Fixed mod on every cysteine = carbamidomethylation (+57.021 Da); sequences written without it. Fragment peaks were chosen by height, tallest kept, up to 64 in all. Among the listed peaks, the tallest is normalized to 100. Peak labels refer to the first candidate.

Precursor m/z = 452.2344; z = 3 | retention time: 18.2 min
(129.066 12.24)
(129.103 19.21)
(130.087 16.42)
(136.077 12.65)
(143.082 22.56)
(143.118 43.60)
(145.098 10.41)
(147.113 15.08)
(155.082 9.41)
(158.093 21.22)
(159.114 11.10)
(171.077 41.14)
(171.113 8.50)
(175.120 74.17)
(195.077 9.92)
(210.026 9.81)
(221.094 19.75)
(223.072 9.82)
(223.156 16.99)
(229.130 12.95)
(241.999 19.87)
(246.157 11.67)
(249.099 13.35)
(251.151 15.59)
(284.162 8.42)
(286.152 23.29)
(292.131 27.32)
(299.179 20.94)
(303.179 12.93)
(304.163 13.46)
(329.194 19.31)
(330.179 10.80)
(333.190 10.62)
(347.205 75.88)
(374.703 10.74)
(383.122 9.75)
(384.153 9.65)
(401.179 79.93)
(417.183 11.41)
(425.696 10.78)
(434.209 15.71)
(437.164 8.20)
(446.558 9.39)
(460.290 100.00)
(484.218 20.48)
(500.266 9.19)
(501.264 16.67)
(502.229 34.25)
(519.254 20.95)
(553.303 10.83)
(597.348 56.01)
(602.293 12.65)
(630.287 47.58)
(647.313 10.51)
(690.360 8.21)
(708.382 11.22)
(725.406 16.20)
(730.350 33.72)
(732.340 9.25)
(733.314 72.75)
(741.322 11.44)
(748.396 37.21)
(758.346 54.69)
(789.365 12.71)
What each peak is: 175.120 -> y1, 246.157 -> y2, 347.205 -> y3, 460.290 -> y4, 597.348 -> y5, 299.179 -> y5²⁺, 725.406 -> y6, 286.152 -> b2, 401.179 -> b3, 502.229 -> b4, 630.287 -> b5, 758.346 -> b6, 158.093 -> y1-NH3, 229.130 -> y2-NH3, 329.194 -> y3-H2O, 330.179 -> y3-NH3, 708.382 -> y6-NH3, 384.153 -> b3-NH3, 484.218 -> b4-H2O, 741.322 -> b6-NH3, 602.293 -> a5, 730.350 -> a6, 446.558 -> prec-NH3³⁺, 223.156 -> HI-CO internal, 251.151 -> HI internal
Interpretation: REN[+0.9840]TQQHITAR (secure, 99%)
Mods: deamidation on N3
Formula: C54H91N21O20
Precursor mass error: +4.8 ppm
Explained intensity: 55%
Backbone bonds with an ion: 9 of 10
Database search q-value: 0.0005
Protein match: Cathepsin G (CTSG, P08311)
Residues whose order the peaks leave open: R1-E2

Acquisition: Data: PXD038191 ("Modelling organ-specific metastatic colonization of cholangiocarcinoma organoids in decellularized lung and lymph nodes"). The analysed material came from Homo sapiens. Enzyme used for proteolysis: trypsin. For these measurements the instrument was Orbitrap Fusion Lumos and fragmentation was done by HCD.